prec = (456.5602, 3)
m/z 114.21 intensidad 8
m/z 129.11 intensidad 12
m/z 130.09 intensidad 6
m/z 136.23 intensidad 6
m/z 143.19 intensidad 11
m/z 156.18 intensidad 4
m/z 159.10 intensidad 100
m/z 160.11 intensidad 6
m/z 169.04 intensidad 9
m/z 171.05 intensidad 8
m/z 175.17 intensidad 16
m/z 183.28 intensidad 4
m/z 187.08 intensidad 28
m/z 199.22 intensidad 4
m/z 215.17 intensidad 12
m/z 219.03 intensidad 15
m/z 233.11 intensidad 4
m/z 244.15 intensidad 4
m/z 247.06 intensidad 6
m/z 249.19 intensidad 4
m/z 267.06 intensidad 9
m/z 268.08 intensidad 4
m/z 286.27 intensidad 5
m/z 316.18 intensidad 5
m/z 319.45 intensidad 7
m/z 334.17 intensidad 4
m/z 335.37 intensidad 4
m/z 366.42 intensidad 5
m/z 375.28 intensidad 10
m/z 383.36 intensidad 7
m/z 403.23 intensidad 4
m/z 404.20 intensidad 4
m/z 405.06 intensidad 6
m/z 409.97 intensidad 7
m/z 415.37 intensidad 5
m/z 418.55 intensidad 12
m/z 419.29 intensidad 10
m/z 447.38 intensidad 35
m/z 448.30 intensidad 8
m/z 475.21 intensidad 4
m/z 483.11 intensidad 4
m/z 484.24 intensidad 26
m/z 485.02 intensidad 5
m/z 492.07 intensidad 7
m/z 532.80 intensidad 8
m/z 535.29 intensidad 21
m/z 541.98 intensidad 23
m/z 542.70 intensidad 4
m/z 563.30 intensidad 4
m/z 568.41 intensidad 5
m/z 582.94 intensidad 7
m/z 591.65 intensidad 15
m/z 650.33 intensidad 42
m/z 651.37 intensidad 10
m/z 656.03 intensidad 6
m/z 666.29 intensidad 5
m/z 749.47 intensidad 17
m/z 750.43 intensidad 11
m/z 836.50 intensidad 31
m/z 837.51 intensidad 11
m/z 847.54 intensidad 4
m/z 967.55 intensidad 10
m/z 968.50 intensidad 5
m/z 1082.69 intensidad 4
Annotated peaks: y1 = 175.17, y4 = 535.29, y5 = 650.33, y6 = 749.47, y6^2+ = 375.28, y7 = 836.50, y7^2+ = 418.55, y8 = 967.55, y8^2+ = 484.24, y9^2+ = 541.98, y10^2+ = 591.65, b2 = 187.08, y9-18^2+ = 532.80, a2 = 159.10, y5 M+1 = 651.37, y6 M+1 = 750.43, y7 M+1 = 837.51, y8 M+1 = 968.50
Best match: SVVDMSVDTMKR
Probability correct: 0.99
Modifications: none | Mass error: +0.2 ppm | Intensity explained: 56% | Backbone bonds with an ion: 8 of 11 | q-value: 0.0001 | Source protein: 4-hydroxy-tetrahydrodipicolinate synthase (dapA, A0AAX3WB87) | Species: Methylorubrum extorquens | Neutral mass: 1366.659 Da

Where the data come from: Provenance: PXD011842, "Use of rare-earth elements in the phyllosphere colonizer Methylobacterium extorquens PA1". The sample derives from Methylorubrum extorquens PA1. The sample: strain: PA1; material: bacterial cells; setting: in planta (Arabidopsis thaliana phyllosphere). The proteins were cleaved with trypsin. Fragmentation by HCD; spectra measured on Orbitrap Fusion. Fragment masses are of low resolution, good to about 0.5 m/z.